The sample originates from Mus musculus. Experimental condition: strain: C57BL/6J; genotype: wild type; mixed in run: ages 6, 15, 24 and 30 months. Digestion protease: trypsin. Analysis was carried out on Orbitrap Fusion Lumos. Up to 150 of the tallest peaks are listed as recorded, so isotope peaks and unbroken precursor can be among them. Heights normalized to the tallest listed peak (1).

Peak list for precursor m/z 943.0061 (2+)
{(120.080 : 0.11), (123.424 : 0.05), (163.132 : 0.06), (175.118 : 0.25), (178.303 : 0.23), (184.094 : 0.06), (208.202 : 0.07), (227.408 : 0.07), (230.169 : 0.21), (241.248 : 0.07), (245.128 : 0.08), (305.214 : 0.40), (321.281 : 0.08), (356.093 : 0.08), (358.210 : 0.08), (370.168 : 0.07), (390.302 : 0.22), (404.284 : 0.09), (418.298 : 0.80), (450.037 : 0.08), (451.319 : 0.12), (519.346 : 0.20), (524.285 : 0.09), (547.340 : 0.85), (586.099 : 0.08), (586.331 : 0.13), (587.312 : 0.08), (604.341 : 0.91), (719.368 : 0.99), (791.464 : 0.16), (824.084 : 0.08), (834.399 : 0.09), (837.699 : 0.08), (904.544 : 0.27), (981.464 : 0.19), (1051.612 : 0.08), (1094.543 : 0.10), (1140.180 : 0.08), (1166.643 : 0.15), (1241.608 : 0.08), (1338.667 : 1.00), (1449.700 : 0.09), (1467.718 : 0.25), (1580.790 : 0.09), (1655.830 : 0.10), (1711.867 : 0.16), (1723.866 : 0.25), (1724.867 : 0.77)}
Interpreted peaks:
mz,ion
120.080,Imm-F
175.118,y1+
245.128,int(PF)
305.214,intact tag
358.210,y3-NH3+
390.302,a1+
418.298,b1+
519.346,a2+
547.340,b2+
586.331,y5-H2O+
587.312,y5-NH3+
604.341,y5+
719.368,y6+
791.464,b4+
834.399,y7+
904.544,b5+
981.464,y8+
1051.612,b6+
1094.543,y9+
1166.643,b7+
1241.608,y10+
1338.667,y11+
1449.700,y12-H2O+
1467.718,y12+
1580.790,b11-NH3+
Hits: {"[TMTpro]-LEPFIFDDQTSLR": "confident, 99%"}
Intensity explained: 72% | Backbone bonds with an ion: 9 of 12 | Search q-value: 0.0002 | Organism: Mus musculus